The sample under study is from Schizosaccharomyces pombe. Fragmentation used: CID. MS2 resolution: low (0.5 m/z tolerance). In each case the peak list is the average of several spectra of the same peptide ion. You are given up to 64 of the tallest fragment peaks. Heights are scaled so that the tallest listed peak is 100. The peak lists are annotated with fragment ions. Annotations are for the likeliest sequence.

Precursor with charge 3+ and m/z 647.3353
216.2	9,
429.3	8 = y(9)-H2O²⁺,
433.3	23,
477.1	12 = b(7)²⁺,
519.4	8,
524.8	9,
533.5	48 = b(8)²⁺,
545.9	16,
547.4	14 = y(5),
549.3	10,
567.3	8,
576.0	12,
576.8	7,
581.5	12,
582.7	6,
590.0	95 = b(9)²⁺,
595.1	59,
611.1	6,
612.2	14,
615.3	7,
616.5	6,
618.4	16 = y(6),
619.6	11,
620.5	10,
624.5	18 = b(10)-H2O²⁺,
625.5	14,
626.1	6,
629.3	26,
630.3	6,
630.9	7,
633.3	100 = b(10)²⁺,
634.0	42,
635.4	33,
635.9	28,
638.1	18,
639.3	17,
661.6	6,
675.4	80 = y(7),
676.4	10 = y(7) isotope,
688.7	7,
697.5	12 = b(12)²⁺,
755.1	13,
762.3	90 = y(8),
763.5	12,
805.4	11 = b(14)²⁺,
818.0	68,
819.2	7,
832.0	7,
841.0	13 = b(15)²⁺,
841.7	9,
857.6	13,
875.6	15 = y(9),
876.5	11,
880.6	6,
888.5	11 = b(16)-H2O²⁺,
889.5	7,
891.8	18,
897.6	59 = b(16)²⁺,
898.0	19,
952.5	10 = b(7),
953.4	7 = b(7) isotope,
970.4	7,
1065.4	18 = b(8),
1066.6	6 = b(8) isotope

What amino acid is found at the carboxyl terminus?
That is lysine (K).

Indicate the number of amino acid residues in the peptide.
The peptide has 17 residues.

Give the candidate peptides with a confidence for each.
NYHVFYQLLSGADTALK (confident)

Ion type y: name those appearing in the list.
y5, y6, y7, y8 and y9.

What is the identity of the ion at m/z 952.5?
m/z 952.5 is identified as b(7), representing the first 7 residues (NYHVFYQ), charge 1+.